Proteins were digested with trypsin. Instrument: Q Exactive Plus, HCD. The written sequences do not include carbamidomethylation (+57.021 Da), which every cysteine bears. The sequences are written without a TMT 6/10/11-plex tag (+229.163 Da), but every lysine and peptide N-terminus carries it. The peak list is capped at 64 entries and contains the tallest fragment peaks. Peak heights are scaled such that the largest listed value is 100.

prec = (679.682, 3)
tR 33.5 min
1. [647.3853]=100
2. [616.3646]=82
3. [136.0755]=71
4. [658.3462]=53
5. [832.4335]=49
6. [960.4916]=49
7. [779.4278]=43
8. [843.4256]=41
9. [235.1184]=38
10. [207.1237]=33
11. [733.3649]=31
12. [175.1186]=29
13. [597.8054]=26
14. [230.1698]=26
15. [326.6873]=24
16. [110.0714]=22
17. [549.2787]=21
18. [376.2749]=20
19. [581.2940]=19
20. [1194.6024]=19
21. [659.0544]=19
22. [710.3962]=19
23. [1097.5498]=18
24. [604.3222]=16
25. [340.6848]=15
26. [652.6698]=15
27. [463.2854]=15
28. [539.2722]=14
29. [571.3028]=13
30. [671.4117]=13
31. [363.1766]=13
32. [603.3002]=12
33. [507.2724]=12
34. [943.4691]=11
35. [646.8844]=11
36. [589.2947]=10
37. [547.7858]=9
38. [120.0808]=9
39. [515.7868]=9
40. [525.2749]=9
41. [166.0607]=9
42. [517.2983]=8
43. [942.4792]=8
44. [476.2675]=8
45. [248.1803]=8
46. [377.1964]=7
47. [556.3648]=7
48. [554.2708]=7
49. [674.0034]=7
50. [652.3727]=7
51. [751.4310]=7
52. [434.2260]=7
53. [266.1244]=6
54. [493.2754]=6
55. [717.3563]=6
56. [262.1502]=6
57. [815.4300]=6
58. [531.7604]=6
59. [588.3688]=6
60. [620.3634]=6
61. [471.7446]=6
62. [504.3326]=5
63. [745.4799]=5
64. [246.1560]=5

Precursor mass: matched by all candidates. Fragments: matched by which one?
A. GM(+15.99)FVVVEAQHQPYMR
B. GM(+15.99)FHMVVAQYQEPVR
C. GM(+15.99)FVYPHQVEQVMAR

Pick C, GM(+15.99)FVYPHQVEQVMAR.

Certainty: secure
Marked peaks: 110.0714 -> imm. H | 120.0808 -> imm. F | 136.0755 -> imm. Y | 175.1186 -> y1 | 207.1237 -> internal PH-CO | 230.1698 -> whole tag | 235.1184 -> internal PH | 246.1560 -> y2 | 266.1244 -> internal HQ | 363.1766 -> internal PHQ | 377.1964 -> y3 | 434.2260 -> b2 | 471.7446 -> y8-H2O++ | 476.2675 -> y4 | 517.2983 -> b3-CH4SO | 539.2722 -> b7++ | 549.2787 -> y9++ | 581.2940 -> b3 | 589.2947 -> y10-NH3++ | 597.8054 -> y10++ | 603.3002 -> b8++ | 604.3222 -> y5 | 616.3646 -> b4-CH4SO | 658.3462 -> prec-CH4SO+++ | 674.0034 -> prec-NH3+++ | 717.3563 -> b10++ | 733.3649 -> y6 | 779.4278 -> b5-CH4SO | 815.4300 -> a5 | 832.4335 -> y7 | 843.4256 -> b5 | 942.4792 -> y8-H2O | 943.4691 -> y8-NH3 | 960.4916 -> y8 | 1097.5498 -> y9 | 1194.6024 -> y10